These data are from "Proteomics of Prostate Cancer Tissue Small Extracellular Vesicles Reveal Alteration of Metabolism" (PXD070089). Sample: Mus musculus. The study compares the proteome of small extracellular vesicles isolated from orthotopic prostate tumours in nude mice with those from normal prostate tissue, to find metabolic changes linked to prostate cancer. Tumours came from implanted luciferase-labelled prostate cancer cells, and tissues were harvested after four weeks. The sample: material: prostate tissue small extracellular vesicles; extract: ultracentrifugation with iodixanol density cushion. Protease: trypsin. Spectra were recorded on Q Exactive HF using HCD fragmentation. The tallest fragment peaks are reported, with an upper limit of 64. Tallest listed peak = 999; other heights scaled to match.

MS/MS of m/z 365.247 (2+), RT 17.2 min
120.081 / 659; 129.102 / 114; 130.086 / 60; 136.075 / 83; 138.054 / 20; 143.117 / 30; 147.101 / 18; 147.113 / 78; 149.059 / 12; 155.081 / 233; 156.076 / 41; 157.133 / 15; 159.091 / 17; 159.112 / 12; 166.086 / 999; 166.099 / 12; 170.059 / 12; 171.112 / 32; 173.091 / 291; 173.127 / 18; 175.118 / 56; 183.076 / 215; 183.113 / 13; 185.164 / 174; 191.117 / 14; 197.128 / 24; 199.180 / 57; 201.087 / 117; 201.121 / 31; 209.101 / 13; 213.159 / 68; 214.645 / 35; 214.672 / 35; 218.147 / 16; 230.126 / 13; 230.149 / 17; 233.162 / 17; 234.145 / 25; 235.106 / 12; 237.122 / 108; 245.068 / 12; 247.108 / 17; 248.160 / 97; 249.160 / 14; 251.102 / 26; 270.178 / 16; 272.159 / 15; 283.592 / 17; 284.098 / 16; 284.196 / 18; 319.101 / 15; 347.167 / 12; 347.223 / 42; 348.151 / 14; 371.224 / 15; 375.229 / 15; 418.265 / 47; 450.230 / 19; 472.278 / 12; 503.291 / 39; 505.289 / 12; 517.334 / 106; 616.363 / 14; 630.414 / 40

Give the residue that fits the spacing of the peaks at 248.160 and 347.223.
Spacing 99.063 -> valine (V), residue mass 99.068.

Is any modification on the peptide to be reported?
No, none to report.

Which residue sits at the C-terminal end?
K = lysine.

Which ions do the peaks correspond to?
y1 = 147.113, y2 = 248.160, y3 = 347.223, y4 = 418.265, y5 = 517.334, y6 = 630.414, b2 = 213.159, y1-H2O = 129.102, y1-NH3 = 130.086, y2-H2O = 230.149, y4-NH3^2 = 201.121, a2 = 185.164

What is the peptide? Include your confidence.
VLVAVTK
Reliability: near certain, 99%
Close rivals: none close

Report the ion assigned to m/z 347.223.
mz=347.223; ion=y3; description=the last 3 residues (VTK), charge 1+

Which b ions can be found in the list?
b2.